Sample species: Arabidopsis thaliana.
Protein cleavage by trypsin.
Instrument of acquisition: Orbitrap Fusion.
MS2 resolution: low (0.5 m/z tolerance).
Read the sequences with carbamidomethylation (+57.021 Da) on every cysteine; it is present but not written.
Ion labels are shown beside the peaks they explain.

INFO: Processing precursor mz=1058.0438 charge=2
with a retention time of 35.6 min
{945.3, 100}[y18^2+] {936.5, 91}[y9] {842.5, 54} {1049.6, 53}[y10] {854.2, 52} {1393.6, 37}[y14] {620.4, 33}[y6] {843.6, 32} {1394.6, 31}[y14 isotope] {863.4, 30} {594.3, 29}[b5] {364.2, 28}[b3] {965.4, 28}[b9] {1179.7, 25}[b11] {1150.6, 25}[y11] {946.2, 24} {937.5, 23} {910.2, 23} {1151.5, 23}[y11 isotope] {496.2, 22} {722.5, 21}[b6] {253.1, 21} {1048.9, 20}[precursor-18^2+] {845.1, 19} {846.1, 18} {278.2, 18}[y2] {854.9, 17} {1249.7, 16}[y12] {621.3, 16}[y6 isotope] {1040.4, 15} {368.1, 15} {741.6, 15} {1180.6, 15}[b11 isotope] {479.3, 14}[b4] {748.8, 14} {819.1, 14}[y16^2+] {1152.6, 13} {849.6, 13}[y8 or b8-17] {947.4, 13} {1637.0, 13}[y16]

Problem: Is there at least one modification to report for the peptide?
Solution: The answer is no.

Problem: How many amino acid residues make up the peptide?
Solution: 20 amino acid residues.

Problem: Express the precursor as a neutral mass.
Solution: It comes to 2114.073 Da, via (m/z − 1.00728) × 2.

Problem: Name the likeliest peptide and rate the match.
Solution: LIHDDKGSVTISNDGATIMK
Probability: 99%
Other contenders: n/a

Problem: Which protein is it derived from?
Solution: T-complex protein 1 subunit eta (CCT7, Q9SF16), residues 51 to 70.

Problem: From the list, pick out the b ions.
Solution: b3, b4, b5, b6, b9 and b11.

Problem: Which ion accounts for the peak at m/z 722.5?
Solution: The peak at m/z 722.5 is the ion b6, which here means the first 6 residues (LIHDDK), charge 1+.

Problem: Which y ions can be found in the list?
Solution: y2, y6, y9, y10, y11, y12, y14, y16 and y18.